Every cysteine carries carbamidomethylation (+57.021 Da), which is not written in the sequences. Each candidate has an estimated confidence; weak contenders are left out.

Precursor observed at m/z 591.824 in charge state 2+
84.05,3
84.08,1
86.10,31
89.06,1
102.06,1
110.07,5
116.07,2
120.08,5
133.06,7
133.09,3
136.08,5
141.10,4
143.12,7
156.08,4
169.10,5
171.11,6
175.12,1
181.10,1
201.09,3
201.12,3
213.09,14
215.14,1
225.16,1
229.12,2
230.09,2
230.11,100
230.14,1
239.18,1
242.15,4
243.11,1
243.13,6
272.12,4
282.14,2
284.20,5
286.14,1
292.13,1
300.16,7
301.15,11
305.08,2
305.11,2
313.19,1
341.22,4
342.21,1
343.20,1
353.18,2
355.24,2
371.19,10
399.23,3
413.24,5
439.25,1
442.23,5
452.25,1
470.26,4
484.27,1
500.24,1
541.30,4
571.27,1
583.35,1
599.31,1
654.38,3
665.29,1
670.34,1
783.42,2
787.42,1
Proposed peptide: GLIEVAAEVAPN (99%)
Modified residues: none | Bonds covered: 9 of 11 | Species: Sordaria macrospora | Peptide ends: one end was not made by the enzyme | Stretches of unproven order: G1-L2, V5-A6
Interpreted peaks:
84.05,3 (Imm-E-H2O)
84.08,1 (n/a)
86.10,31 (Imm-L/I)
89.06,1 (n/a)
102.06,1 (Imm-E)
110.07,5 (n/a)
116.07,2 (n/a)
120.08,5 (n/a)
133.06,7 (y1)
133.09,3 (n/a)
136.08,5 (n/a)
141.10,4 (int. AP-CO)
143.12,7 (a2)
156.08,4 (n/a)
169.10,5 (int. AP)
171.11,6 (b2)
175.12,1 (n/a)
181.10,1 (n/a)
201.09,3 (int. AE)
201.12,3 (int. EV-CO)
213.09,14 (y2-NH3)
215.14,1 (int. IE-CO)
225.16,1 (n/a)
229.12,2 (int. EV)
230.09,2 (n/a)
230.11,100 (y2)
230.14,1 (n/a)
239.18,1 (n/a)
242.15,4 (int. VAA)
243.11,1 (n/a)
243.13,6 (int. IE)
272.12,4 (int. AAE)
282.14,2 (int. EVA-H2O)
284.20,5 (b3)
286.14,1 (n/a)
292.13,1 (n/a)
300.16,7 (int. EVA)
301.15,11 (y3)
305.08,2 (n/a)
305.11,2 (n/a)
313.19,1 (n/a)
341.22,4 (n/a)
342.21,1 (n/a)
343.20,1 (n/a)
353.18,2 (n/a)
355.24,2 (n/a)
371.19,10 (int. EVAA)
399.23,3 (n/a)
413.24,5 (b4)
439.25,1 (n/a)
442.23,5 (n/a)
452.25,1 (n/a)
470.26,4 (n/a)
484.27,1 (n/a)
500.24,1 (n/a)
541.30,4 (n/a)
571.27,1 (n/a)
583.35,1 (b6)
599.31,1 (n/a)
654.38,3 (b7)
665.29,1 (n/a)
670.34,1 (n/a)
783.42,2 (b8)
787.42,1 (n/a)

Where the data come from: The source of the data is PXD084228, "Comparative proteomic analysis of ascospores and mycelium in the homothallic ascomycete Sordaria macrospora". The sample is from Sordaria macrospora. Sample conditions: genotype: wild type; medium: SWG medium. Digest: trypsin. Fragmentation was carried out by HCD, with Q Exactive HF as the instrument.